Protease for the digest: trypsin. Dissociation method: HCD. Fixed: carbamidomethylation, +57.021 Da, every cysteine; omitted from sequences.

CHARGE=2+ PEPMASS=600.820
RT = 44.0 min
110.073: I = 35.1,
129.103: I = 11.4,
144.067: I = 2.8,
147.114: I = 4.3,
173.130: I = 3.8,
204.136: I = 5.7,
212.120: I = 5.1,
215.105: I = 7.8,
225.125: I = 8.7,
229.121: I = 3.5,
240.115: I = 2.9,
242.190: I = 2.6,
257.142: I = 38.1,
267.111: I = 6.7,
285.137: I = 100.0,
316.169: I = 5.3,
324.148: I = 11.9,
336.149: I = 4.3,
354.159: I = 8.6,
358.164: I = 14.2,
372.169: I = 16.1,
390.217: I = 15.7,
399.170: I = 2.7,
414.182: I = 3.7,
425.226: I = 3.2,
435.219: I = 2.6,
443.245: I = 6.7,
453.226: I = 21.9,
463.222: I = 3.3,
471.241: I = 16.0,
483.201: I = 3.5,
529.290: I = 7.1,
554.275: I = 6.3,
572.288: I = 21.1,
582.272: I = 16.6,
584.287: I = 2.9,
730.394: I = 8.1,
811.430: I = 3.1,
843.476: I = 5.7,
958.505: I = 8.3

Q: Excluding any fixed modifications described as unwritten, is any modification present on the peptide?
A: Yes, specifically acetylation on the N-terminus.

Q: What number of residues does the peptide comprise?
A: Length: 10 residues.

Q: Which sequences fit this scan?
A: (+42.01)-TVDLKPDWGK
Confidence: 99%

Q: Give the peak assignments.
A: 390.217: y3, 358.164: b3, 129.103: y1-H2O, 225.125: b2-H2O, 958.505: y8, 730.394: y6, 529.290: y9 2+, 204.136: y2, 843.476: y7, 147.114: y1, 811.430: b7, 584.287: y5-H2O, 144.067: b1, 399.170: int. PDW

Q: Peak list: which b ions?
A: b1, b3 and b7.

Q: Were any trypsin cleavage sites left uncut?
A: Missed cleavages: none.

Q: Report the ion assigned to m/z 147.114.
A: Identity of m/z 147.114: y1 - the last residue (K), charge 1+.